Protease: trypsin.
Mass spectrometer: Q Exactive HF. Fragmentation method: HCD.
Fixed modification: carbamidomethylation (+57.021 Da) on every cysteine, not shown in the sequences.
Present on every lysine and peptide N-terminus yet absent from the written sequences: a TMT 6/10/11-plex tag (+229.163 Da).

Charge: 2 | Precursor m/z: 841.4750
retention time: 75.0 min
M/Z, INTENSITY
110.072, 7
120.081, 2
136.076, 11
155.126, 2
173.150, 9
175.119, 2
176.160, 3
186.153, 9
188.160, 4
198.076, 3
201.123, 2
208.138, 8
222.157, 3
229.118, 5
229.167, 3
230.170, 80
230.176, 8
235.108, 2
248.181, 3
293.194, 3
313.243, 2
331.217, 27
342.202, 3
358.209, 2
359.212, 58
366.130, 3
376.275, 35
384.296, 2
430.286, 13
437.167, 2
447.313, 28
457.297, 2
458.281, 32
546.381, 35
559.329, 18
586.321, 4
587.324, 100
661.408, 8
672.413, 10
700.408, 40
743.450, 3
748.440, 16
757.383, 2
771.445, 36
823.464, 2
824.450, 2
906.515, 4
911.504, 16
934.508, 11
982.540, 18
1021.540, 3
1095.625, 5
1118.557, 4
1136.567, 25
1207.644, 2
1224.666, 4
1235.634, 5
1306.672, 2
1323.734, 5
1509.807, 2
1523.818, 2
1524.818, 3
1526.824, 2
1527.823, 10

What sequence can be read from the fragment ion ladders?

The precursor m/z of 841.4750 at charge 2+ translates to a neutral mass of 1680.935 Da.

y series | from C-terminus | start H2O + H+ (19.018):
y1 376.275: +357.257 = K(+229.16)
y2 447.313: +71.038 = A
y3 546.381: +99.068 = V
y4 661.408: +115.027 = D
y5 748.440: +87.032 = S
y6 911.504: +163.064 = Y
y7 982.540: +71.036 = A
y8 1095.625: +113.085 = L/I
y9 1224.666: +129.041 = E
y10 1323.734: +99.068 = V
The gap from the last y ion to the whole peptide (MH+) is 358.21, which corresponds to E with the terminal +229.16

b ions, from the N-terminus, starting at a proton (1.007):
b1 359.212: +358.205 = E with the terminal +229.16
b2 458.281: +99.069 = V
b3 587.324: +129.043 = E
b4 700.408: +113.084 = L/I
b5 771.445: +71.037 = A
b6 934.508: +163.063 = Y
b7 1021.540: +87.032 = S
b8 1136.567: +115.027 = D
b9 1235.634: +99.067 = V
b10 1306.672: +71.038 = A
Gap from the last b ion to MH+ - H2O: 357.26 = K(+229.16)

The assignment is EVEIAYSDVAK, and calculation gives its mass as 1680.934 Da. The masses do not tell L from I, so that choice is not read from the ladders.

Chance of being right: 99%
Identified fragments: 376.28: y1 | 447.31: y2 | 546.38: y3 | 661.41: y4 | 748.44: y5 | 911.50: y6 | 982.54: y7 | 1095.63: y8 | 1224.67: y9 | 1323.73: y10 | 359.21: b1 | 458.28: b2 | 587.32: b3 | 700.41: b4 | 771.45: b5 | 934.51: b6 | 1021.54: b7 | 1136.57: b8 | 1235.63: b9 | 1306.67: b10 | 1207.64: y9-NH3 | 1118.56: b8-H2O | 331.22: a1 | 430.29: a2 | 559.33: a3 | 672.41: a4 | 743.45: a5 | 906.52: a6 | 201.12: int VE-CO | 229.12: int VE | 235.11: int AY | 342.20: int VEI | 366.13: int YSD | 437.17: int AYSD | 136.08: imm. Y | 230.17: whole tag